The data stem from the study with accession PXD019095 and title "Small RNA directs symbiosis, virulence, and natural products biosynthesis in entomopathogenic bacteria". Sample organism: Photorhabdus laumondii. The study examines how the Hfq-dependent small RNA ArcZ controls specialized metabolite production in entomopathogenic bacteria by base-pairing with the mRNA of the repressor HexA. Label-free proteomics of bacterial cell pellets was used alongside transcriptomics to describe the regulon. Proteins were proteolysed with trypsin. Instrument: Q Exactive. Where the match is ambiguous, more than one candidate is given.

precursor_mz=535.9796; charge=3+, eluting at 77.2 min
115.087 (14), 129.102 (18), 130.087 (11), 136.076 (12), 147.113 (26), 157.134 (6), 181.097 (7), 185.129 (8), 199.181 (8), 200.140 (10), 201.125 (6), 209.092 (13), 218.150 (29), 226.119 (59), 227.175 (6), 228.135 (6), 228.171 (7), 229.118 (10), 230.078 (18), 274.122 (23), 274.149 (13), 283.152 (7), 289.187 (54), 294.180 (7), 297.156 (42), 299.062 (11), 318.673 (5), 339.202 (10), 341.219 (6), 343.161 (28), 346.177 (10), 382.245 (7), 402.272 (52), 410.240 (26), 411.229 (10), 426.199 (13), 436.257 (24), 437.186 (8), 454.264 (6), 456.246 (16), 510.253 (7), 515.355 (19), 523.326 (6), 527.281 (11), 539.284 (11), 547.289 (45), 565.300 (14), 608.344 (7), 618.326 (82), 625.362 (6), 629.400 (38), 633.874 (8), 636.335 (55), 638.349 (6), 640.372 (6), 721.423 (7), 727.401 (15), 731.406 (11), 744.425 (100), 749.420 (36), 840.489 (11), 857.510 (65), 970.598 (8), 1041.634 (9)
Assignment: EPLPQALLDNLLAAK
Probability correct: 99%
Chemical formula: C73H124N18O22; Precursor error: +2.0 ppm; Share of listed intensity explained: 84%; Backbone bonds with an ion: 11 of 14; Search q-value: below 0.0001; Source protein: oligopeptidase A (prlC, A0A6L9JNL0); Position in protein: 526-540; Observed mass: 1604.917 Da
Peaks accounted for: 147.113 -> y(1), 218.150 -> y(2), 289.187 -> y(3), 402.272 -> y(4), 515.355 -> y(5), 629.400 -> y(6), 744.425 -> y(7), 857.510 -> y(8), 970.598 -> y(9), 1041.634 -> y(10), 633.874 -> y(12)^2, 565.300 -> b(5), 636.335 -> b(6), 749.420 -> b(7), 129.102 -> y(1)-18, 130.087 -> y(1)-17, 200.140 -> y(2)-18, 201.125 -> y(2)-17, 727.401 -> y(7)-17, 840.489 -> y(8)-17, 625.362 -> y(12)-17^2, 209.092 -> b(2)-18, 547.289 -> b(5)-18, 618.326 -> b(6)-18, 731.406 -> b(7)-18, 608.344 -> a(6), 721.423 -> a(7), 157.134 -> internal-AL-28, 185.129 -> internal-AL, 199.181 -> internal-LL-28, 226.119 -> internal-PQ, 227.175 -> internal-LL, 228.135 -> internal-NL, 229.118 -> internal-LD, 230.078 -> internal-DN, 297.156 -> internal-PQA, 339.202 -> internal-LPQ, 341.219 -> internal-NLL, 343.161 -> internal-LDN, 410.240 -> internal-LPQA, 436.257 -> internal-PLPQ, 456.246 -> internal-LLDN, 523.326 -> internal-PQALL, 638.349 -> internal-PQALLD